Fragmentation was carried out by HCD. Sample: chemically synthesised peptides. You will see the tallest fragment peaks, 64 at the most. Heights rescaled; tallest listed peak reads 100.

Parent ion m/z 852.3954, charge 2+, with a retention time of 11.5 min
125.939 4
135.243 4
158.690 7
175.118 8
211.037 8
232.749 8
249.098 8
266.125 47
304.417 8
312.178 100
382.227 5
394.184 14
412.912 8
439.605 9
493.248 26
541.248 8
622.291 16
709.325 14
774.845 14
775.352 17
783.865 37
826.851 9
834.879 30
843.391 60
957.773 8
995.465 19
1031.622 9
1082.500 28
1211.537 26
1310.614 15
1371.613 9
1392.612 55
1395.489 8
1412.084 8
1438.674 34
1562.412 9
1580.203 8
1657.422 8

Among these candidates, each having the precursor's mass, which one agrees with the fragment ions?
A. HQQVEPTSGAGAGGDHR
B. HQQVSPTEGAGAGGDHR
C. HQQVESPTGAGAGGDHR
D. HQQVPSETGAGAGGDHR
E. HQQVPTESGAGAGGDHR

It's C: HQQVESPTGAGAGGDHR. b and y ions with a match: 13 for A, 11 for B, 15 for C, 11 for D and 11 for E.

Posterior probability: 0.99
Ions assigned: 175.118: y1, 249.098: b2-NH3, 266.125: b2, 312.178: y2, 394.184: b3, 493.248: b4, 541.248: y5, 622.291: b5, 709.325: b6, 775.352: y16-NH3^2, 783.865: y16^2, 843.391: precursor-H2O^2, 995.465: y11, 1082.500: y12, 1211.537: y13, 1310.614: y14, 1392.612: b15, 1438.674: y15